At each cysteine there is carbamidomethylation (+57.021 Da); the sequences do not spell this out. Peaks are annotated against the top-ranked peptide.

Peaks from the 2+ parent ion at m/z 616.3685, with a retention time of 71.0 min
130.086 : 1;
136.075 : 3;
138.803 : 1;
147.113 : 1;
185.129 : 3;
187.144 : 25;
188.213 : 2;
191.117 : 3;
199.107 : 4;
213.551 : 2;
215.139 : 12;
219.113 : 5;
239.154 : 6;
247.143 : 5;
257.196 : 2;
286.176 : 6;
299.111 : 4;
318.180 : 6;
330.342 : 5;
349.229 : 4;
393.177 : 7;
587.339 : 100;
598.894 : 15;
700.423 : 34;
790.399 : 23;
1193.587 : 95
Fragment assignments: 147.113 y1; 587.339 y5; 700.423 y6; 215.139 b2; 286.176 b3; 130.086 y1-17; 187.144 a2; 185.129 int. LA; 191.117 int. AF-28; 199.107 int. PT; 219.113 int. AF; 247.143 int. FV; 318.180 int. AFV
Proposed peptide: TLAFVIPTIEK 0.99
Mods: none
Formula: C59H98N12O16
Calculated mass: 1230.7224 Da
Error: +0.1 ppm
Explained intensity: 55%
Protein match: ATP-dependent RNA helicase (CHLRE_16g661900v5, A0A2K3CTK9)
Order not fixed by the main ion series: T1-L2, F4-V5, P7-E10

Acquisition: Species sampled: Chlamydomonas reinhardtii. Proteins were proteolysed with trypsin. The measurements were made on Q Exactive HF.